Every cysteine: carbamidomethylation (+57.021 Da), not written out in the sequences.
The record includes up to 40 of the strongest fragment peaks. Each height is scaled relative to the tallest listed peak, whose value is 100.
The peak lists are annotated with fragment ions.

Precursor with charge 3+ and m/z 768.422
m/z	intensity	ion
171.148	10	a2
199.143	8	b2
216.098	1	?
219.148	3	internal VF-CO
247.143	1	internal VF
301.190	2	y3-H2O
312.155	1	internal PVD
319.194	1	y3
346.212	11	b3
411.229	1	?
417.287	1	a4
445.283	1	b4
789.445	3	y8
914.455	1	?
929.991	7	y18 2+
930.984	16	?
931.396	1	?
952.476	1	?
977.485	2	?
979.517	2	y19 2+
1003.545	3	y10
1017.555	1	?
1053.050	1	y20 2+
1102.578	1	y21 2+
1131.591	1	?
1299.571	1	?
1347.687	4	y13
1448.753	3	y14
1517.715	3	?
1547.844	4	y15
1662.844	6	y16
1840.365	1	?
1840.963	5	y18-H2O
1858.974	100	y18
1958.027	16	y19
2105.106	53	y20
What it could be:
* VVFVPVDVTSEKDVSAALQTAK (prob. 99%)
PTMs: none
Cleavages seen: 11 of 21
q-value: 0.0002
Observed mass: 2302.244 Da
Order not shown by the fragments: P5-V6, S10-K12, D13-V14, S15-Q19, T20-K22

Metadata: The biological material was derived from Drosophila melanogaster. Proteins were digested with trypsin. Acquisition was done on Orbitrap Fusion Lumos.